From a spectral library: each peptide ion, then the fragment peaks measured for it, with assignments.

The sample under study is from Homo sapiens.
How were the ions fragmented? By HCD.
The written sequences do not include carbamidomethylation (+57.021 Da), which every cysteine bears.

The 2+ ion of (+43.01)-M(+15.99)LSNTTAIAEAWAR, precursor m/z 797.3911
120.0807 : 278,
129.1021 : 209,
136.0759 : 254,
147.1126 : 112,
163.0533 : 129 a1+,
173.1280 : 192 LS-CO internal,
175.1190 : 355 y1+,
187.0710 : 67,
191.0484 : 1000 b1+,
201.1234 : 129 LS internal,
214.1188 : 230,
215.1387 : 152,
216.0974 : 109 NT internal,
240.1343 : 127 b2-CH4SO+,
242.1495 : 107,
244.1649 : 138,
246.1556 : 128 y2+,
254.1496 : 93,
258.1075 : 88,
259.1111 : 278,
261.1256 : 89,
280.1288 : 91,
285.1194 : 89,
297.1559 : 132,
304.1323 : 299 b2+,
308.1239 : 75,
313.1874 : 155,
321.3178 : 84,
328.1135 : 150,
337.2005 : 97,
346.1419 : 119,
356.1272 : 110,
374.1375 : 152,
416.2630 : 67,
432.2343 : 134 y3+,
501.2150 : 87,
503.2715 : 331 y4+,
570.3342 : 129,
632.3196 : 122 y5+,
644.4150 : 148,
671.2842 : 121,
674.8281 : 69,
695.3026 : 144,
697.3076 : 89,
701.5824 : 70,
703.3521 : 563 y6+,
754.3292 : 84,
761.3385 : 90,
816.4368 : 411 y7+,
856.4873 : 237,
887.4715 : 489 y8+,
891.4345 : 121 b8+,
988.5195 : 402 y9+,
1002.5255 : 70,
1067.5446 : 69,
1071.6171 : 69,
1089.5699 : 277 y10+,
1162.5529 : 168 b11+,
1169.6018 : 155,
1203.6138 : 327 y11+,
1273.6290 : 95 y12-NH3+,
1282.6897 : 88,
1290.6459 : 306 y12+,
1403.7318 : 351 y13+
Posterior probability: 99%

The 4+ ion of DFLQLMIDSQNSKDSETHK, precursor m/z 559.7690
120.0806 : 187 immonium F,
129.1022 : 223 y1-H2O+,
130.0862 : 122 y1-NH3+,
131.1178 : 89,
136.0755 : 72,
147.1130 : 334 y1+,
169.1336 : 76,
175.1191 : 76,
187.0713 : 82,
187.1440 : 73,
211.1078 : 84,
214.1551 : 89 LQ-CO internal,
215.1396 : 80,
217.1376 : 247 LM-CO internal,
228.1344 : 435,
235.1080 : 877 a2+,
239.1144 : 79 TH internal,
242.1504 : 384 LQ internal,
245.1318 : 130 LM internal,
246.1812 : 173,
263.1031 : 414 b2+,
266.1617 : 96 y2-H2O+,
284.1734 : 138 y2+,
297.1561 : 449,
315.1666 : 552,
333.2138 : 1000,
355.2343 : 104 LQL internal,
368.2288 : 139,
376.1867 : 332 b3+,
385.2189 : 135 y3+,
386.2398 : 103,
393.2135 : 85,
396.2243 : 500,
414.2346 : 99,
436.2315 : 173,
444.2461 : 89,
461.2712 : 154,
504.2448 : 257 b4+,
525.3029 : 76,
542.3296 : 228,
549.3165 : 155,
572.3077 : 71,
587.2775 : 73 y10++,
601.2943 : 121 y5+,
617.3290 : 260 b5+,
630.7943 : 221 y11++,
679.3062 : 88 y12-H2O++,
679.8030 : 114 y12-H2O++ isotope,
688.3071 : 392 y12++,
698.3132 : 72 y6-H2O+,
716.3158 : 175 y6+,
719.4214 : 424,
735.8459 : 78 y13-H2O++,
736.3427 : 104 y13-NH3++,
744.8484 : 163 y13++,
810.3701 : 146 y14++,
818.4705 : 79,
832.5039 : 104,
844.4194 : 102 y7+,
866.9139 : 70 y15++,
867.4113 : 82 y15++ isotope,
931.4464 : 166 y8+,
933.5491 : 95,
1045.4943 : 112 y9+
Posterior probability: 99%

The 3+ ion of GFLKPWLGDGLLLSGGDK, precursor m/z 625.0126
129.1024 : 456 y1-H2O+,
136.0756 : 194,
147.1129 : 75 y1+,
157.1336 : 43,
177.1023 : 368 a2+,
185.1648 : 113,
199.1802 : 137 LL-CO internal,
200.1394 : 40,
205.0967 : 180 b2+,
212.1028 : 148,
213.1600 : 203,
227.1756 : 95 LL internal,
233.1642 : 161,
235.1444 : 130,
242.1856 : 122 LK internal,
263.1391 : 69,
279.1697 : 43,
284.1389 : 141 PW internal,
317.1096 : 86 SGGD internal,
318.1808 : 46 b3+,
319.1609 : 92 y3+,
325.1866 : 45,
326.2438 : 42,
330.0759 : 74,
376.1831 : 268 y4+,
388.2072 : 108,
397.2230 : 113 PWL internal,
402.2346 : 193,
428.2617 : 82 b4-H2O+,
430.1946 : 69,
449.1478 : 94,
463.2141 : 866 y5+,
477.1451 : 46,
525.3202 : 72 b5-H2O+,
558.2914 : 42 y6-H2O+,
569.2723 : 83 PWLGD internal,
576.2985 : 1000 y6+,
601.3254 : 39,
689.3817 : 814 y7+,
697.3564 : 43,
698.3582 : 78,
714.3749 : 98 y14++,
729.4078 : 229 b6+,
748.3477 : 83,
754.3879 : 83,
775.4123 : 266,
779.4204 : 41,
796.3958 : 324,
802.4612 : 43 y8+,
805.3645 : 296,
810.4429 : 96,
842.4858 : 100 b7+,
859.4930 : 175 y9+,
867.4678 : 130,
918.4433 : 41,
922.4734 : 71,
923.4801 : 73,
974.5146 : 98 y10+,
982.4739 : 95,
1013.5236 : 40 y11-H2O+,
1031.5393 : 243 y11+,
1035.5627 : 134,
1071.5636 : 368 b10+,
1184.6448 : 203 b11+
Posterior probability: 99%